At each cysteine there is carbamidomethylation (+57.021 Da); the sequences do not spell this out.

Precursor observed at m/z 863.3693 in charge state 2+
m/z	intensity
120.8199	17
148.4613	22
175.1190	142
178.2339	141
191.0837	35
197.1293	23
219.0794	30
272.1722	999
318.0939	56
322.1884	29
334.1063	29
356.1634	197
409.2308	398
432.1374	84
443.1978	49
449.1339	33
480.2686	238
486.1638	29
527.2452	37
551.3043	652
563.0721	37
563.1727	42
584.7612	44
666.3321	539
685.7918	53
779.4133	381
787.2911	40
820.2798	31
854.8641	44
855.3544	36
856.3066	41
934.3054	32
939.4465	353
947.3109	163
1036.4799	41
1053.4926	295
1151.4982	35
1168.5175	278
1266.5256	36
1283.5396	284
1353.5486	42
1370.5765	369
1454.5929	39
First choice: (-17.03)-QIMSDDNCLDAAHPR, 0.99
Mods: cyclisation to pyroglutamate on the N-terminus | Formula: C69H108N22O26S2 | Theoretical neutral mass: 1724.7247 Da | Precursor error: -0.4 ppm | Matched intensity: 89% | Bonds covered: 12 of 14 | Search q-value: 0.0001 | Observed mass: 1724.724 Da | Order not shown by the fragments: Q1-M3
Assignments:
175.12 y1
191.08 int. MS-CO
197.13 a2
219.08 int. MS
272.17 y2
318.09 int. SDD
334.11 int. MSD
356.16 b3
409.23 y3
432.14 int. SDDN
443.20 b4
449.13 int. MSDD
480.27 y4
527.25 y9^2+
551.30 y5
584.76 y10^2+
666.33 y6
685.79 y12^2+
779.41 y7
787.29 b7
854.86 parent-NH3^2+
939.45 y8
1053.49 y9
1151.50 y10-NH3
1168.52 y10
1266.53 y11-NH3
1283.54 y11
1353.55 y12-NH3
1370.58 y12

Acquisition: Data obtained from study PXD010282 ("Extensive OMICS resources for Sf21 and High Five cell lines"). Species in the dataset: Spodoptera frugiperda and Trichoplusia ni. Sample details: strain: High Five; material: cells; extract: tryptic peptides, high pH reversed-phase prefractionated; method: MaxQuant Andromeda peak list, HCD FTMS. Digest: trypsin. Multiply charged fragments may be listed at their singly charged m/z, since the data were charge-deconvoluted.